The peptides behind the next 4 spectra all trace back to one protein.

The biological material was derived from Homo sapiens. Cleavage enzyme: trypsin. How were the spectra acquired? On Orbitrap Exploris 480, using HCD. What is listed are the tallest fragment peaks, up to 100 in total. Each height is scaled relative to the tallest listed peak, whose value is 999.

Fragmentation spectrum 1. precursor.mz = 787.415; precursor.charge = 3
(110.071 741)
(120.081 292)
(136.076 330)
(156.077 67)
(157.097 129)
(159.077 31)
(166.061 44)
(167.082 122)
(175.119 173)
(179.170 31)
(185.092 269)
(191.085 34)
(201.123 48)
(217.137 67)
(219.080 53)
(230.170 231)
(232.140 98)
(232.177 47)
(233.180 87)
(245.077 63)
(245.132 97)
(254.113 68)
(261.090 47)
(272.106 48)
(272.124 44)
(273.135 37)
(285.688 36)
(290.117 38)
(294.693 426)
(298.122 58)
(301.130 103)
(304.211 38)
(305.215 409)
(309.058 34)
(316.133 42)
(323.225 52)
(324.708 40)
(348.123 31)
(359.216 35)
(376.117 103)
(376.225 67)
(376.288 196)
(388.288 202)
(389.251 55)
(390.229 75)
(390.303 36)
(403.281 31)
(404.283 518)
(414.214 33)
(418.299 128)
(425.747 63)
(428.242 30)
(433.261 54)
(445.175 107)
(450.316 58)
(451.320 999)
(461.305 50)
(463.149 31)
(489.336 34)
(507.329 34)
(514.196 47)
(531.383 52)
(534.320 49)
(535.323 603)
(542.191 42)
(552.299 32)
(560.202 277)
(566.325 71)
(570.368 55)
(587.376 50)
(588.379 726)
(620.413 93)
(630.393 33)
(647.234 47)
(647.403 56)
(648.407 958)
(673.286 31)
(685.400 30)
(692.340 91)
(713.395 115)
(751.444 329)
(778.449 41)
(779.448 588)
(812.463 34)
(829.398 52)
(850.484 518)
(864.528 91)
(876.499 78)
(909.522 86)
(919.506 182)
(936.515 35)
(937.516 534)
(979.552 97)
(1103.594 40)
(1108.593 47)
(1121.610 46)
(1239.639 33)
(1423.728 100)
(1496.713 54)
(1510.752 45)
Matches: {"(tmtpro)-VMLMASPSMEDLYHK(tmtpro)": "99%"}
Peak labels: 451.320 -> y1; 648.407 -> b3; 110.071 -> Imm-H; 588.379 -> y2; 535.323 -> b2; 779.448 -> b4; 937.516 -> b6; 404.283 -> b1; 850.484 -> b5; 294.693 -> y2++; 305.215 -> cleaved tag; 136.076 -> Imm-Y; 751.444 -> y3; 560.202 -> int(PSMED); 185.092 -> int(SP); 376.288 -> a1; 919.506 -> b6-H2O; 157.097 -> int(SP-CO); 167.082 -> int(SP-H2O); 445.175 -> int(PSME); 301.130 -> int(YH); 376.117 -> int(MED); 1423.728 -> y9; 245.132 -> int(ML); 979.552 -> y5; 620.413 -> a3; 864.528 -> y4; 909.522 -> a6; 254.113 -> int(SPS-H2O); 217.137 -> int(ML-CO); 376.225 -> y3++; 245.077 -> int(ED); 298.122 -> int(PSM-H2O); 570.368 -> y2-H2O; 1496.713 -> b11; 219.080 -> int(SM); 272.106 -> int(MAS-H2O); 1108.593 -> y6; 261.090 -> int(ME); 1121.610 -> b8; 1510.752 -> y10; 272.124 -> int(SPS); 316.133 -> int(PSM); 1103.594 -> b8-H2O; 290.117 -> int(MAS); 273.135 -> int(YH-CO); 507.329 -> a2; 191.085 -> int(SM-CO); 414.214 -> int(LYH); 1239.639 -> y7; 630.393 -> b3-H2O; 348.123 -> int(SME); 463.149 -> int(SMED); 673.286 -> int(PSMEDL); 159.077 -> int(AS)

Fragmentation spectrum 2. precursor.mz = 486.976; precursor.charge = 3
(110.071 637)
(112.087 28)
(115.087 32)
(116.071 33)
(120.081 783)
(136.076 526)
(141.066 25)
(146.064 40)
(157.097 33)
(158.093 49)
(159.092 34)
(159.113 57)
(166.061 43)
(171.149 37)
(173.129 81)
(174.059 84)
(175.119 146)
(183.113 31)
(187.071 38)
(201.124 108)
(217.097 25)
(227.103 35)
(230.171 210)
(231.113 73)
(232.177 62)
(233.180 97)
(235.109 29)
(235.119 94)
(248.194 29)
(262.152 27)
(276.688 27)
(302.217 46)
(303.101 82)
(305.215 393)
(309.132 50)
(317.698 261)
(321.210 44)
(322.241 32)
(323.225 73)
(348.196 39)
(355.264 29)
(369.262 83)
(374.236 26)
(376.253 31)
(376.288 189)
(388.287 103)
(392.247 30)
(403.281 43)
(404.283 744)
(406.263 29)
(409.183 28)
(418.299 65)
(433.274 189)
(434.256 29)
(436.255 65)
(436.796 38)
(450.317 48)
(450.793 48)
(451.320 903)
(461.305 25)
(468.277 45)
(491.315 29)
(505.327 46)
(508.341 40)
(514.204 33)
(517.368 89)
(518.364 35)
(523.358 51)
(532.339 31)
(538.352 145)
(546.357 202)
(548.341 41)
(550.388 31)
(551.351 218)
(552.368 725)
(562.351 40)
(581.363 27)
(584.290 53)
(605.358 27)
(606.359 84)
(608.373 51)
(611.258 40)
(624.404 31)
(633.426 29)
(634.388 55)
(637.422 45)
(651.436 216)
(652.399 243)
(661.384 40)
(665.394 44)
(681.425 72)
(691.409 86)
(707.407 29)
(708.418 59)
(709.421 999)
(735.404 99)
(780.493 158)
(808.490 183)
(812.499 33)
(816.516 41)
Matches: {"(tmtpro)-VFTGVVTK(tmtpro)": "99%"}
Peak labels: 709.421 -> b4; 451.320 -> y1; 120.081 -> Imm-F; 404.283 -> b1; 552.368 -> y2; 305.215 -> cleaved tag; 652.399 -> b3; 551.351 -> b2; 651.436 -> y3; 376.288 -> a1; 808.490 -> b5; 780.493 -> a5; 201.124 -> int(VT); 691.409 -> b4-H2O; 173.129 -> int(VT-CO); 681.425 -> a4; 634.388 -> b3-H2O; 523.358 -> a2; 157.097 -> int(GV); 183.113 -> int(VT-H2O); 624.404 -> a3; 633.426 -> y3-H2O; 276.688 -> y2++

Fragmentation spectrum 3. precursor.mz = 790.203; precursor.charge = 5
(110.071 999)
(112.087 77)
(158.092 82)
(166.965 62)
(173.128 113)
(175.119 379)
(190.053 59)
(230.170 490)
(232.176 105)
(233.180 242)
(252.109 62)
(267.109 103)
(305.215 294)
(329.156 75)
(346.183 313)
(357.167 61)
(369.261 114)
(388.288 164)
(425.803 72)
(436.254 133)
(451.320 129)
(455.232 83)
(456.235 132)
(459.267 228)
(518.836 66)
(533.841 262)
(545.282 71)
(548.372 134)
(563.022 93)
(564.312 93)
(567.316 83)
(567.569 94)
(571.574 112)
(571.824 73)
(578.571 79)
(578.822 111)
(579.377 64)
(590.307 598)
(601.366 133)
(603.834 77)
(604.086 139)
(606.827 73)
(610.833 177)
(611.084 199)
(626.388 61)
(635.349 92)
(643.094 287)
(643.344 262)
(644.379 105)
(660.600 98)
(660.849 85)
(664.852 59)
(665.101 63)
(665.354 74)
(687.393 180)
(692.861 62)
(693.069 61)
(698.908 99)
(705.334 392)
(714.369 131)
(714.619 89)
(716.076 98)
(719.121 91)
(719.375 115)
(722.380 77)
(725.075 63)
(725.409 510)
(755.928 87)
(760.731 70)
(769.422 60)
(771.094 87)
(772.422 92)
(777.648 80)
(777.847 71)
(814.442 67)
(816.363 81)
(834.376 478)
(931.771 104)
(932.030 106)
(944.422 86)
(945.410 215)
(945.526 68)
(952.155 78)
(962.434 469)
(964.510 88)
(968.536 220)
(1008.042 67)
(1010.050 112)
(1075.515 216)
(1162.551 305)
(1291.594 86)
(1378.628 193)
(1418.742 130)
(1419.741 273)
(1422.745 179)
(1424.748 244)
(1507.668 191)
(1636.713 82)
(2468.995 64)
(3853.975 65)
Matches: {"(tmtpro)-K(tmtpro)LTDTSK(tmtpro)DEENHEESESLQEDMLGNR": "99%"}
Peak labels: 110.071 -> Imm-H; 590.307 -> y5; 725.409 -> b11+++; 834.376 -> y7; 962.434 -> y8; 705.334 -> y6; 175.119 -> y1; 346.183 -> y3; 1162.551 -> y10; 305.215 -> cleaved tag; 533.841 -> b4++; 459.267 -> y4; 1075.515 -> y9; 945.410 -> y8-NH3; 1378.628 -> y12; 1507.668 -> y13; 687.393 -> b10+++; 601.366 -> b8+++; 369.261 -> b1++; 644.379 -> b9+++; 267.109 -> int(HE); 563.022 -> b7+++; 771.094 -> b12+++; 1291.594 -> y11; 158.092 -> y1-NH3; 1636.713 -> y14; 816.363 -> y7-H2O; 112.087 -> Imm-R-NH3; 329.156 -> y3-NH3; 425.803 -> b2++; 252.109 -> int(NH)

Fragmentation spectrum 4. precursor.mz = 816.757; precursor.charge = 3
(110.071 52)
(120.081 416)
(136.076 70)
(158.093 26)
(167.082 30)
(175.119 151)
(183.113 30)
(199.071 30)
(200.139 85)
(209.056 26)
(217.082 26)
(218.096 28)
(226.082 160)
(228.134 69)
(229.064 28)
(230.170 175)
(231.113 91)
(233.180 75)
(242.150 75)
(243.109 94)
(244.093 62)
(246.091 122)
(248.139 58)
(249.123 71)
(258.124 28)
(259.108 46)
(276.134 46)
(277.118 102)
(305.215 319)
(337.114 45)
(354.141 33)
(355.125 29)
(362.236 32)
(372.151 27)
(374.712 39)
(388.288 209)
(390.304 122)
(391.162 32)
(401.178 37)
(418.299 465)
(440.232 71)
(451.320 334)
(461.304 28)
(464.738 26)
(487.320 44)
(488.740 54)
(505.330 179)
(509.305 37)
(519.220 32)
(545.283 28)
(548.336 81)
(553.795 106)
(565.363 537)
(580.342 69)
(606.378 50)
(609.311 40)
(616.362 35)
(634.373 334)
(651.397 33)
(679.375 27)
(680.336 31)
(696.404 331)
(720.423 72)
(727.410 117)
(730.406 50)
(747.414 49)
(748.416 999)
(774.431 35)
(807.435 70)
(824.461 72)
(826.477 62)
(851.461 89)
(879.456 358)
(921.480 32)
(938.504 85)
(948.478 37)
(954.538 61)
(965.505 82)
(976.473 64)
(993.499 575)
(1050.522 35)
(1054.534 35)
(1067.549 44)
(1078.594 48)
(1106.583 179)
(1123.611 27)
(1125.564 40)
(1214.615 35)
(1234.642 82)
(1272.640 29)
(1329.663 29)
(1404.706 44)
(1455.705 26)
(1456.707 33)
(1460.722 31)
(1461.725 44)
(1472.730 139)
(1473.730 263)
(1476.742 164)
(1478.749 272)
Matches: {"(tmtpro)-ISENMNLQFENQMNK(tmtpro)": "99%"}
Peak labels: 748.416 -> b4; 993.499 -> b6; 565.363 -> y2; 418.299 -> b1; 120.081 -> Imm-F; 879.456 -> b5; 634.373 -> b3; 451.320 -> y1; 696.404 -> y3; 305.215 -> cleaved tag; 1106.583 -> b7; 505.330 -> b2; 226.082 -> int(EN-H2O); 390.304 -> a1; 246.091 -> int(NM); 277.118 -> int(FE); 243.109 -> int(NQ); 851.461 -> a5; 938.504 -> y5; 200.139 -> int(NL-CO); 1234.642 -> b8; 965.505 -> a6; 548.336 -> y2-NH3; 242.150 -> int(LQ); 824.461 -> y4; 720.423 -> a4; 249.123 -> int(FE-CO); 807.435 -> y4-NH3; 228.134 -> int(NL); 976.473 -> b6-NH3; 244.093 -> int(EN); 248.139 -> int(QF-CO); 606.378 -> a3; 730.406 -> b4-H2O; 1078.594 -> a7; 276.134 -> int(QF); 259.108 -> int(FE-H2O); 1067.549 -> y6; 487.320 -> b2-H2O; 616.362 -> b3-H2O; 1050.522 -> y6-NH3; 1214.615 -> y7; 354.141 -> int(ENQ-H2O); 391.162 -> int(FEN); 519.220 -> int(QFEN); 921.480 -> y5-NH3; 199.071 -> int(SE-H2O); 218.096 -> int(NM-CO); 372.151 -> int(ENQ); 679.375 -> y3-NH3; 217.082 -> int(SE)

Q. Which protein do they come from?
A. Cell division cycle and apoptosis regulator protein 1 (CCAR1, Q8IX12).

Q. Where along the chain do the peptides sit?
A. VFTGVVTK (149-156), VMLMASPSMEDLYHK (449-463), KLTDTSKDEENHEESESLQEDMLGNR (978-1003), ISENMNLQFENQMNK (1099-1113).

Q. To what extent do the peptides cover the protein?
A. 64 of its 1150 residues (6%).